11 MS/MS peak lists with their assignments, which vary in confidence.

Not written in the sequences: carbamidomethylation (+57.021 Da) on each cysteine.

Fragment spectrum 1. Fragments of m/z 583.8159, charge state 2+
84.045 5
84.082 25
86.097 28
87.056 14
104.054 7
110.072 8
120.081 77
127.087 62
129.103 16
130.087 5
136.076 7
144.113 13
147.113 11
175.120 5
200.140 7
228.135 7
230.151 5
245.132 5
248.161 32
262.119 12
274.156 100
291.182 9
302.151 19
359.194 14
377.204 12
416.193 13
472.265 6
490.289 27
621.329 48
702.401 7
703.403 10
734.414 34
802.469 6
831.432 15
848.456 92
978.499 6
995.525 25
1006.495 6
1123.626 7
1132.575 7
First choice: K(carb)FNLMLETK [highly likely]
Theoretical neutral mass: 1165.6165 Da
Share of listed intensity explained: 72%
Measured neutral mass: 1165.617 Da
Interpreted peaks: 147.113 [y1], 248.161 [y2], 377.204 [y3], 490.289 [y4], 621.329 [y5], 734.414 [y6], 848.456 [y7], 995.525 [y8], 129.103 [y1-H2O], 130.087 [y1-NH3], 230.151 [y2-H2O], 359.194 [y3-H2O], 831.432 [y7-NH3], 978.499 [y8-NH3], 302.151 [b2-NH3], 416.193 [b3-NH3], 144.113 [a1], 291.182 [a2], 200.140 [internal NL-CO], 228.135 [internal NL], 245.132 [internal LM], 262.119 [internal FN], 84.045 [immonium E-H2O], 84.082 [immonium K-NH3], 86.097 [immonium L/I], 87.056 [immonium N], 104.054 [immonium M], 120.081 [immonium F]

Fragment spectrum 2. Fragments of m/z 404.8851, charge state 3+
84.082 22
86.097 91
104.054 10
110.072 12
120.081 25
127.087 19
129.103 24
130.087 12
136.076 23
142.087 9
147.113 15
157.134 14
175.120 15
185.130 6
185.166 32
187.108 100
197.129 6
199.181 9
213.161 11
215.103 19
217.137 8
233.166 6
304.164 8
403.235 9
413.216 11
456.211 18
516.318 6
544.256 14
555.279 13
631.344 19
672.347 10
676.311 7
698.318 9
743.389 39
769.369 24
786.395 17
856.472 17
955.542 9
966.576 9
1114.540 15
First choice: no peptide assigned
Measured neutral mass: 1211.633 Da

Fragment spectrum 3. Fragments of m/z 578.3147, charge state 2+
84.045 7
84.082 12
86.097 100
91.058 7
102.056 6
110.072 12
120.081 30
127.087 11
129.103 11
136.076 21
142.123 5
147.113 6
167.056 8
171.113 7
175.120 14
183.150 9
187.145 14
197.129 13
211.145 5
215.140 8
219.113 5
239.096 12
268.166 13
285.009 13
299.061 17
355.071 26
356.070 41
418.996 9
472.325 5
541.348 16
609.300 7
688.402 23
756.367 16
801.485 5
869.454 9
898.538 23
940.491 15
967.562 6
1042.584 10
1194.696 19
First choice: ITALFNFSNK as its M+1 isotope [almost certain]
Theoretical neutral mass: 1153.6132 Da
Share of listed intensity explained: 43%
Measured neutral mass: 1154.615 Da (M+1 peak)
Interpreted peaks: 147.113 [y1], 609.300 [y5], 756.367 [y6], 869.454 [y7], 940.491 [y8], 215.140 [b2], 129.103 [y1-H2O], 197.129 [b2-H2O], 268.166 [b3-H2O], 187.145 [a2], 84.082 [immonium K-NH3], 86.097 [immonium L/I], 120.081 [immonium F]

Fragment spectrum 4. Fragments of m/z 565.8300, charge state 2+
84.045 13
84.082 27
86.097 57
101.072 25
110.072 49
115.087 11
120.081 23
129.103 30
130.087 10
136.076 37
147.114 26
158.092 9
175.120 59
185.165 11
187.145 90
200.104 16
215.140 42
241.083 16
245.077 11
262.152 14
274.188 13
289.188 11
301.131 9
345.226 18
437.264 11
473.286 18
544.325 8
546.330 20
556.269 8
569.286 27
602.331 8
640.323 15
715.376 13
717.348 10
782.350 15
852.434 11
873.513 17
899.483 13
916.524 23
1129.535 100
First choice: TLAQK(carb)SAVAAK [about even]
Measured neutral mass: 1129.645 Da
Interpreted peaks: 147.114 [y1], 289.188 [y3], 546.330 [y6], 916.524 [y9], 215.140 [b2], 129.103 [y1-H2O], 130.087 [y1-NH3], 187.145 [a2], 84.045 [immonium Q-NH3], 84.082 [immonium K-NH3], 86.097 [immonium L/I], 101.072 [immonium Q]

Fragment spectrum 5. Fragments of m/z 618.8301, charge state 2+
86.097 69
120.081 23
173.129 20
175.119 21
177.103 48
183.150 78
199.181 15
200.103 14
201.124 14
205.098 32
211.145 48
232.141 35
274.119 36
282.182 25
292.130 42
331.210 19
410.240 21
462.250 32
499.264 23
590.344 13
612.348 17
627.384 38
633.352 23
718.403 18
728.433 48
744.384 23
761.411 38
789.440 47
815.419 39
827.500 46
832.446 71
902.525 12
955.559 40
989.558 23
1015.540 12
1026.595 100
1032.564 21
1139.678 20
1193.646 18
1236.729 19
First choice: GFSLAQK(carb)MVGR [highly likely]
Theoretical neutral mass: 1235.6445 Da
Share of listed intensity explained: 49%
Measured neutral mass: 1235.646 Da
Interpreted peaks: 175.119 [y1], 232.141 [y2], 331.210 [y3], 462.250 [y4], 633.352 [y5], 761.411 [y6], 832.446 [y7], 1032.564 [y9], 205.098 [b2], 292.130 [b3], 744.384 [y6-NH3], 815.419 [y7-NH3], 1015.540 [y9-NH3], 274.119 [b3-H2O], 177.103 [a2], 173.129 [internal SL-CO], 200.103 [internal AQ], 201.124 [internal SL], 86.097 [immonium L/I], 120.081 [immonium F]

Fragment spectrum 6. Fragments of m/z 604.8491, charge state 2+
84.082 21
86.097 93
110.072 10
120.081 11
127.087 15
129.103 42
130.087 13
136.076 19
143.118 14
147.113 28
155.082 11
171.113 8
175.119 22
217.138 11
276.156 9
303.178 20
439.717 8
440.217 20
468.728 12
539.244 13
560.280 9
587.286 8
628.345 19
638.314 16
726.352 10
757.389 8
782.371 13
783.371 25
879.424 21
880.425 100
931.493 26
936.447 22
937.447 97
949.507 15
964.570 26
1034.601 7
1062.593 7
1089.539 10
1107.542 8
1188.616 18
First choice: MLHRPNLSLK [more likely than not]
Measured neutral mass: 1207.684 Da
Interpreted peaks: 147.113 [y1], 964.570 [y8], 949.507 [b8], 1062.593 [b9], 129.103 [y1-H2O], 130.087 [y1-NH3], 931.493 [b8-H2O], 217.138 [a2], 84.082 [immonium K-NH3], 86.097 [immonium L/I], 110.072 [immonium H]

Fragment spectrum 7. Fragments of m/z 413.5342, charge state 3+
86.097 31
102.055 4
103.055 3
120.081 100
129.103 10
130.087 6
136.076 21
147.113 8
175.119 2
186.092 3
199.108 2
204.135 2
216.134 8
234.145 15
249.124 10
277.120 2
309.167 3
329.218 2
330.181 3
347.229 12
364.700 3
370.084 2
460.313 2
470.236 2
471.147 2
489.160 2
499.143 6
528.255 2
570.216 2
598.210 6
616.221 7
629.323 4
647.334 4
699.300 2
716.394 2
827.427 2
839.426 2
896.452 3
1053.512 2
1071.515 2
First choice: FESEVYILSK with an aluminium ion in place of three protons (+23.958 Da) (unlocalised) [highly likely]
Measured neutral mass: 1237.581 Da
Interpreted peaks: 147.113 [y1], 234.145 [y2], 347.229 [y3], 460.313 [y4], 277.120 [b2], 616.221 [b5], 129.103 [y1-H2O], 130.087 [y1-NH3], 216.134 [y2-H2O], 329.218 [y3-H2O], 499.143 [b4-H2O], 598.210 [b5-H2O], 249.124 [a2], 370.084 [internal ESE(al)], 86.097 [immonium L/I], 102.055 [immonium E], 120.081 [immonium F], 136.076 [immonium Y]

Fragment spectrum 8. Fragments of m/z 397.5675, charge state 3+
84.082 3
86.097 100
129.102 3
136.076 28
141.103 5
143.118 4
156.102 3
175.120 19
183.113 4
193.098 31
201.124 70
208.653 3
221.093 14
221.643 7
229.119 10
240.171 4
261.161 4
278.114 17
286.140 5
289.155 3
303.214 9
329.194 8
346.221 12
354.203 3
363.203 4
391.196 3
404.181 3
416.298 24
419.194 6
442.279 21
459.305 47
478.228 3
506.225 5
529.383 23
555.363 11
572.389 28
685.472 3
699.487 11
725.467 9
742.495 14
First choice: DLGYGLLLK(carb)R [highly likely]
Theoretical neutral mass: 1189.6819 Da
Share of listed intensity explained: 80%
Measured neutral mass: 1189.681 Da
Interpreted peaks: 175.120 [y1], 346.221 [y2], 459.305 [y3], 572.389 [y4], 685.472 [y5], 742.495 [y6], 229.119 [b2], 286.140 [b3], 506.225 [b5], 329.194 [y2-NH3], 442.279 [y3-NH3], 221.643 [y3-NH3^2], 555.363 [y4-NH3], 725.467 [y6-NH3], 201.124 [a2], 478.228 [a5], 193.098 [internal GY-CO], 221.093 [internal GY], 278.114 [internal GYG], 391.196 [internal LGYG], 86.097 [immonium L/I], 136.076 [immonium Y]

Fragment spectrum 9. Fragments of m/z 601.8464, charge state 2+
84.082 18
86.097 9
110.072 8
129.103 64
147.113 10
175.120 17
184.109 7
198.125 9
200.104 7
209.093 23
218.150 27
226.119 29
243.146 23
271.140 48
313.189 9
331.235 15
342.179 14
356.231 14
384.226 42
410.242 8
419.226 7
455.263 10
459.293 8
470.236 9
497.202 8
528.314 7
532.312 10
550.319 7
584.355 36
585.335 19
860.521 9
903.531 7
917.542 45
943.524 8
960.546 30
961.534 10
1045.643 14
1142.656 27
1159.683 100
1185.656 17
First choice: NKGSIK(carb)LSNAK [highly likely]
Theoretical neutral mass: 1201.6779 Da
Share of listed intensity explained: 36%
Measured neutral mass: 1201.678 Da
Interpreted peaks: 147.113 [y1], 218.150 [y2], 419.226 [y4], 532.312 [y5], 903.531 [y8], 960.546 [y9], 243.146 [b2], 129.103 [y1-H2O], 943.524 [y9-NH3], 226.119 [b2-NH3], 384.226 [b7-NH3^2], 84.082 [immonium K-NH3], 86.097 [immonium L/I]

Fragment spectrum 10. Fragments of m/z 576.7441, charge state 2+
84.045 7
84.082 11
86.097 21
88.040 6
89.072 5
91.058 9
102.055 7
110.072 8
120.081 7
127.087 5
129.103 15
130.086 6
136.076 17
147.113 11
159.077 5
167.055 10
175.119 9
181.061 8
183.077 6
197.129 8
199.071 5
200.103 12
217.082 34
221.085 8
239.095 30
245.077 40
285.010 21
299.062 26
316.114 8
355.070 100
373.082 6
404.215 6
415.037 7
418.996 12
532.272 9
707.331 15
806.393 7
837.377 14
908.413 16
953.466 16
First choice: DEASW(diox)QDAAK [highly likely]
Theoretical neutral mass: 1151.4731 Da
Share of listed intensity explained: 33%
Measured neutral mass: 1151.474 Da
Interpreted peaks: 147.113 [y1], 404.215 [y4], 532.272 [y5], 837.377 [y7], 908.413 [y8], 245.077 [b2], 316.114 [b3], 129.103 [y1-H2O], 130.086 [y1-NH3], 88.040 [a1], 217.082 [a2], 84.045 [immonium E-H2O], 84.082 [immonium K-NH3], 102.055 [immonium E]

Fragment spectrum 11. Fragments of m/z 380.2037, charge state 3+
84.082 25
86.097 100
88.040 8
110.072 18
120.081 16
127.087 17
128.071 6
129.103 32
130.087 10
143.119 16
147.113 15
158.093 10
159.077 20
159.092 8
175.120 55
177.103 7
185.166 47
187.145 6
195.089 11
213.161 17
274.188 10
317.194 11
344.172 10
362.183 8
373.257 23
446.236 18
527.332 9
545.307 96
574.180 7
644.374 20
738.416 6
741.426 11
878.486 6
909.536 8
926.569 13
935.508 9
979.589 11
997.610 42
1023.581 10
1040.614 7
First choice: DAGHDVK(carb)VVR [about even]
Measured neutral mass: 1137.589 Da
Interpreted peaks: 175.120 [y1], 274.188 [y2], 373.257 [y3], 1023.581 [y9], 158.093 [y1-NH3], 527.332 [y4-NH3], 741.426 [y6-NH3], 878.486 [y7-NH3], 935.508 [y8-NH3], 88.040 [a1], 159.077 [a2], 110.072 [immonium H]

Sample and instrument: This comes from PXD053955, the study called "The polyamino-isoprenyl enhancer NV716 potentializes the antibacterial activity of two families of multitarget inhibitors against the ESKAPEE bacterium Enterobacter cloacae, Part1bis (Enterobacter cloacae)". The sample analysed here came from Enterobacter cloacae. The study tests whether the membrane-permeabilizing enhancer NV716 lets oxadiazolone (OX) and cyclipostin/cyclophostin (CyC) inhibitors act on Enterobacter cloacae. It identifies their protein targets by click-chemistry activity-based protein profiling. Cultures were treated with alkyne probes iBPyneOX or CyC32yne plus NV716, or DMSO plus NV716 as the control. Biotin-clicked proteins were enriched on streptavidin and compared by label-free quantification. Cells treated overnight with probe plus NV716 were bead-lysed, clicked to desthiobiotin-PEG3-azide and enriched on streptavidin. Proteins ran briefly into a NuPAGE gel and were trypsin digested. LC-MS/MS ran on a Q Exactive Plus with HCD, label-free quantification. Protein cleavage by trypsin. Analysis was carried out on Q Exactive Plus. Charge deconvolution was applied to those fragments whose charge was readable.